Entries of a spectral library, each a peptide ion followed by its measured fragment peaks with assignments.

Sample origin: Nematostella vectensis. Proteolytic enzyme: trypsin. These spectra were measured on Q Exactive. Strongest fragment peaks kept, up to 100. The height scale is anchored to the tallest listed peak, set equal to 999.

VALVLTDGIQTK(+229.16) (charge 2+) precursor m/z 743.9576
1) 101.071|28 Imm-Q
2) 102.055|18
3) 110.071|94
4) 120.081|45
5) 133.043|14
6) 136.075|24
7) 140.047|64
8) 143.117|100 a2
9) 157.133|19 internal AL-CO
10) 158.092|13
11) 168.065|16
12) 171.112|549 b2
13) 175.118|44
14) 176.159|58
15) 183.149|14
16) 185.128|88 internal AL
17) 185.164|229 internal LV-CO
18) 197.128|21 internal LT-H2O
19) 213.159|227 internal LV
20) 215.138|39 internal LT
21) 225.159|15
22) 230.113|18 internal QT
23) 230.169|341 tag ion
24) 239.175|251
25) 248.180|30
26) 270.180|30
27) 272.159|19
28) 274.102|54 internal TDG
29) 281.221|20
30) 284.196|999 b3
31) 286.139|24 internal DGI
32) 296.196|34 internal VLT-H2O
33) 299.170|16 internal GIQ
34) 307.104|14
35) 312.153|16
36) 312.227|41
37) 314.206|28 internal VLT
38) 315.258|15
39) 326.243|33 internal LVL
40) 338.242|27
41) 341.180|21
42) 343.252|20
43) 352.258|47
44) 355.269|172 a4
45) 359.191|33
46) 359.212|19
47) 367.233|35
48) 369.177|20
49) 369.285|38
50) 376.275|390 y1
51) 383.264|176 b4
52) 387.186|56 internal LTDG
53) 397.280|86 internal ALVL
54) 451.327|36
55) 458.281|15
56) 459.311|25 y2-H2O
57) 466.301|23
58) 468.242|16
59) 468.354|18 a5
60) 472.274|18
61) 473.327|47
62) 477.322|421 y2
63) 480.316|28
64) 482.258|20
65) 484.312|14
66) 486.253|16
67) 496.348|16 b5
68) 498.328|13
69) 500.270|15
70) 504.333|21
71) 539.282|14
72) 543.819|14 y8-H2O++
73) 557.348|30
74) 586.337|18
75) 587.369|64 y3-H2O
76) 588.353|117 y3-NH3
77) 600.352|20
78) 605.380|486 y3
79) 664.364|25
80) 670.373|18
81) 682.369|24
82) 718.464|106 y4
83) 757.471|28 y5-H2O
84) 769.479|27
85) 775.485|486 y5
86) 815.484|20
87) 872.497|19 y6-H2O
88) 890.511|287 y6
89) 947.531|35
90) 961.516|19
91) 973.551|47 y7-H2O
92) 974.532|17 y7-NH3
93) 991.560|491 y7
94) 1014.573|18
95) 1086.633|60 y8-H2O
96) 1104.644|374 y8
97) 1185.695|19 y9-H2O
98) 1203.711|60 y9
99) 1269.708|40
100) 1329.740|22
Confidence: 99%